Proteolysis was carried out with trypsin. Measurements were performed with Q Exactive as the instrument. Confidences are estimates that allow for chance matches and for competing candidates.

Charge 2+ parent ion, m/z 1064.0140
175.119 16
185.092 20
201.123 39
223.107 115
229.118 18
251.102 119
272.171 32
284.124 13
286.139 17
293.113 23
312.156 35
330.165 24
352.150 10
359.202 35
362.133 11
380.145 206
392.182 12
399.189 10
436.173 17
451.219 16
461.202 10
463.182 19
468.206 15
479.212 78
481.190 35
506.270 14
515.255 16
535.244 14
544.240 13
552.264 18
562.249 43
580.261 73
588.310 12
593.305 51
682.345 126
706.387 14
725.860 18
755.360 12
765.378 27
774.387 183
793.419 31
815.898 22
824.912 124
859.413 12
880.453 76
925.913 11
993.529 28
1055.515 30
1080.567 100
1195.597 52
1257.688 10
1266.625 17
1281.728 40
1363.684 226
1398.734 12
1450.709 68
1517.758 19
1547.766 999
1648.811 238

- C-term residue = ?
  Arginine [R].

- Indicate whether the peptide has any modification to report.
  Modifications to report: none.

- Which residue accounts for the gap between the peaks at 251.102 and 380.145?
  The gap is 129.043, which matches glutamate (E), residue mass 129.043.

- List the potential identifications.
  SYEVTPSPADSISSLSFSPR [confident, 99%]

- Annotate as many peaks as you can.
  175.12 -> y1; 185.09 -> int(PS); 201.12 -> int(VT); 223.11 -> a2; 229.12 -> int(EV); 251.10 -> b2; 272.17 -> y2; 284.12 -> int(PAD); 286.14 -> int(TPS); 293.11 -> int(YE); 312.16 -> int(EVT-H2O); 330.17 -> int(EVT); 352.15 -> a3; 359.20 -> y3; 362.13 -> b3-H2O; 380.15 -> b3; 392.18 -> int(YEV); 451.22 -> a4; 461.20 -> b4-H2O; 468.21 -> int(PSPAD); 479.21 -> b4; 506.27 -> y4; 552.26 -> a5; 562.25 -> b5-H2O; 580.26 -> b5; 593.31 -> y5; 682.35 -> y13++; 706.39 -> y6; 725.86 -> y14++; 765.38 -> y15-H2O++; 774.39 -> y15++; 793.42 -> y7; 815.90 -> y16-H2O++; 824.91 -> y16++; 880.45 -> y8; 993.53 -> y9; 1080.57 -> y10; 1195.60 -> y11; 1266.63 -> y12; 1363.68 -> y13; 1450.71 -> y14; 1547.77 -> y15; 1648.81 -> y16

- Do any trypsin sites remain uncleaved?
  There are none.

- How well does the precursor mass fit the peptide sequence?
  The error is -1.6 ppm relative to the theoretical m/z of 1064.0157.